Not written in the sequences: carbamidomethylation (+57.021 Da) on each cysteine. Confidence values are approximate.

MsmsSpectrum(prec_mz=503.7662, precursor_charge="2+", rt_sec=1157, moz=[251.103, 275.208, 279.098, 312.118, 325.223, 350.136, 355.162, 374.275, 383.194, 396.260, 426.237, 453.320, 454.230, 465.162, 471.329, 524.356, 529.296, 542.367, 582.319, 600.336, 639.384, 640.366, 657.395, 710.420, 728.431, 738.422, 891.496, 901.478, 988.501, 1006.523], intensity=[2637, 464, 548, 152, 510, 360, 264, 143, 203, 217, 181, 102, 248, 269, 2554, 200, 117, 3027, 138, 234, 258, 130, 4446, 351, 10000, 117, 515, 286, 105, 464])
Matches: {"DYADAPVKK": 0.99}
Molecular formula: C45H71N11O15
Error: +4.7 ppm
Explained intensity: 94%
Order not fixed by the main ion series: none
Fragment annotation: 275.208 y2, 374.275 y3, 471.329 y4, 542.367 y5, 657.395 y6, 728.431 y7, 891.496 y8, 279.098 b2, 350.136 b3, 465.162 b4, 453.320 y4-H2O, 639.384 y6-H2O, 640.366 y6-NH3, 710.420 y7-H2O, 251.103 a2, 1006.523 parent, 325.223 PVK internal, 355.162 ADAP internal, 383.194 DAPV internal, 396.260 APVK internal

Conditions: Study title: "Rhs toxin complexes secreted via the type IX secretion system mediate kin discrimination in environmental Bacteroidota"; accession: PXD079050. The sample analysed here came from Chryseobacterium nematophagum. Sample details: material: culture supernatant (secreted proteins); time: overnight culture; extract: TCA precipitation. Proteins were cut into peptides with trypsin. Measurements were performed with timsTOF HT as the instrument.